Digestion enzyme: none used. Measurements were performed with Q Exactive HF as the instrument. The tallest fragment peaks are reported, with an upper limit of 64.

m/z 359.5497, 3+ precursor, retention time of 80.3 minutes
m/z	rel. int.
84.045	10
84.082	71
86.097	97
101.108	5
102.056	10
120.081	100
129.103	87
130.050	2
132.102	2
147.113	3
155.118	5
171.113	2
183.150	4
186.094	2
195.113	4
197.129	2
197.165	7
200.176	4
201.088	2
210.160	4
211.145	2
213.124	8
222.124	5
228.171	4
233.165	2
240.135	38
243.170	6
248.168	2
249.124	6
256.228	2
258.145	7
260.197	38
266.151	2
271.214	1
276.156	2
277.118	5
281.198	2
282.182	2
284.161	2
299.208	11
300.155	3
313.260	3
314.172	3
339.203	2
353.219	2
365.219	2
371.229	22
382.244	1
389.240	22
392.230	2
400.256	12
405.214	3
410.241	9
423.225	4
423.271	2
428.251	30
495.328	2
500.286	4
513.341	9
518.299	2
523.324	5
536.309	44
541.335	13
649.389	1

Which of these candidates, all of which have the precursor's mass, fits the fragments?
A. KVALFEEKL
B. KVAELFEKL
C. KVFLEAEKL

B = KVAELFEKL.

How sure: 0.99
Ion assignments: 84.05 -> E-H2O immonium | 84.08 -> K-NH3 immonium | 86.10 -> L/I immonium | 101.11 -> a1 | 102.06 -> E immonium | 120.08 -> F immonium | 132.10 -> y1 | 171.11 -> VA internal | 200.18 -> a2 | 201.09 -> AE internal | 210.16 -> b2-H2O | 211.15 -> b2-NH3 | 228.17 -> b2 | 240.14 -> EK-H2O internal | 243.17 -> y2-NH3 | 249.12 -> FE-CO internal | 258.15 -> EK internal | 260.20 -> y2 | 271.21 -> a3 | 277.12 -> FE internal | 281.20 -> b3-H2O | 282.18 -> b3-NH3 | 299.21 -> b3 | 300.16 -> VAE internal | 314.17 -> AEL internal | 371.23 -> y3-H2O | 389.24 -> y3 | 400.26 -> a4 | 405.21 -> FEK internal | 410.24 -> b4-H2O | 428.25 -> b4 | 513.34 -> a5 | 518.30 -> y4-H2O | 523.32 -> b5-H2O | 536.31 -> y4 | 541.34 -> b5 | 649.39 -> y5